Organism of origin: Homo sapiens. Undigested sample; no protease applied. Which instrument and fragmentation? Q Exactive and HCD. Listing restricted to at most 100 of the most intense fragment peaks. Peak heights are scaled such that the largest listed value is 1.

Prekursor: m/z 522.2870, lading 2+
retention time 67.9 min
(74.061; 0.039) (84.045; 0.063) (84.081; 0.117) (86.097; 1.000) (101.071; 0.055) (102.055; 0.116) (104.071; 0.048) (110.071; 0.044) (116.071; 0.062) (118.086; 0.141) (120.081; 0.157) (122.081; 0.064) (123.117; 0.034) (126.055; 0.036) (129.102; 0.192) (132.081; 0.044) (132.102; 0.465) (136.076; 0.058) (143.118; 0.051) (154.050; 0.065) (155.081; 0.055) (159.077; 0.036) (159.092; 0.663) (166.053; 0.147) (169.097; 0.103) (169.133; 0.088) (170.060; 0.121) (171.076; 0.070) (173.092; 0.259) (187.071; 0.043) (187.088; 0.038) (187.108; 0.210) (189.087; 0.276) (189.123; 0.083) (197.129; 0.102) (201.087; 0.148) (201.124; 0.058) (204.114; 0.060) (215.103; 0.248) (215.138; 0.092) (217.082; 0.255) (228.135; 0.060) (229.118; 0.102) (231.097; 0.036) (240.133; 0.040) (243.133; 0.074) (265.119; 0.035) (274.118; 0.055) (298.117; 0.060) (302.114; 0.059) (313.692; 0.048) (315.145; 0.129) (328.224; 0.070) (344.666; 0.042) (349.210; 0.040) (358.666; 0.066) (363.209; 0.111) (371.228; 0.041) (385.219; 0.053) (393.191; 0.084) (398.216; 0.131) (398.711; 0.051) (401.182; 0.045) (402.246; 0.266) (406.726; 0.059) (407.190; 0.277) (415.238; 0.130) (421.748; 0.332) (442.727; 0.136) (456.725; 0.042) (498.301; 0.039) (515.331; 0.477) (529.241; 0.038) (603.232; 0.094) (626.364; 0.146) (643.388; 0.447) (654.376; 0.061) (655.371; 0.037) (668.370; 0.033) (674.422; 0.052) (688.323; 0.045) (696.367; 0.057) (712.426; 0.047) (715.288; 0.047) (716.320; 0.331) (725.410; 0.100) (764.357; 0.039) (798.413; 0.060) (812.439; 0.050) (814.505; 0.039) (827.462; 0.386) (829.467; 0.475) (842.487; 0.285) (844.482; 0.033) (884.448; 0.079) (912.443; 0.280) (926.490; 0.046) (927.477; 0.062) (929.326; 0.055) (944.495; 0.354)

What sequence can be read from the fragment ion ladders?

The precursor ion (m/z 522.2870, charge 2+) has a neutral mass of 1042.559 Da.

y series read C-terminus first; origin at water plus a proton (19.018):
y1 118.086: +99.068 = V
y3 402.246: +284.160 = a gap (could be Q + R, in either order)
y4 515.331: +113.085 = L/I
y5 643.388: +128.057 = Q
y6 829.467: +186.079 = W
y7 944.495: +115.028 = D
Whole peptide (MH+) minus the last y ion: 99.07 = V

b series (read from the N-terminus; start 1.007, a proton):
b2 215.103: +214.096 = a gap (could be D + V, in either order)
b3 401.182: +186.079 = W
b4 529.241: +128.059 = Q
b ion 926.490: +397.249 = a stretch that the mass alone does not identify
MH+ minus water minus the last b ion: 99.07 = V

Together the steps give VDWQL(284.160 Da)V, with each open stretch written as its mass. L stands for leucine or isoleucine, which have the same mass.

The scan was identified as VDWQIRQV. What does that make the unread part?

Gap 284.160 -> RQ (284.160)
Total: 1042.556 Da calculated, 1042.559 Da from the precursor.

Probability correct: 99%
Ions assigned: 84.045 (Q-NH3 immonium), 86.097 (L/I immonium), 101.071 (Q immonium), 118.086 (y1), 159.092 (W immonium), 187.108 (a2), 215.103 (b2), 228.135 (y2-H2O), 229.118 (y2-NH3), 385.219 (y3-NH3), 401.182 (b3), 402.246 (y3), 406.726 (y6-NH3++), 415.238 (y6++), 498.301 (y4-NH3), 515.331 (y4), 529.241 (b4), 626.364 (y5-NH3), 643.388 (y5), 812.439 (y6-NH3), 829.467 (y6), 926.490 (b7), 927.477 (y7-NH3), 944.495 (y7)